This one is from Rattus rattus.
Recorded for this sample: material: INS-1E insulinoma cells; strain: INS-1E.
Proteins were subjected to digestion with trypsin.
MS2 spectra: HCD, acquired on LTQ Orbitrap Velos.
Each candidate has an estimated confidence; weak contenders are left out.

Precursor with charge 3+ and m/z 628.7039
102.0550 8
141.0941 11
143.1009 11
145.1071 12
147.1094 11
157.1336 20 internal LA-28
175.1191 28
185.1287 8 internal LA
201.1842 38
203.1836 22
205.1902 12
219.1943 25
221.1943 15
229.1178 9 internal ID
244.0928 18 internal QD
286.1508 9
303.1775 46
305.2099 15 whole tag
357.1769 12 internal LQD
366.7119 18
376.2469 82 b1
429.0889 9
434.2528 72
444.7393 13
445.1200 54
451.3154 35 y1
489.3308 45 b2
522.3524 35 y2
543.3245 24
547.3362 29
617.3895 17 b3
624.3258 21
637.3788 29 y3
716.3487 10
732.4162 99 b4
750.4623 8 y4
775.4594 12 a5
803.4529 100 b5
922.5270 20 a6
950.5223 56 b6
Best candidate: (itraq8)-ALQDAFLAIDAK(itraq8) (99%)
Calculated mass: 1883.0978 Da
Error: -4.2 ppm
Explained intensity: 56%
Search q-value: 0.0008
From protein: Protein phosphatase 1G (Ppm1g, F1LNI5)
Protein positions: 93-104
Neutral mass: 1883.090 Da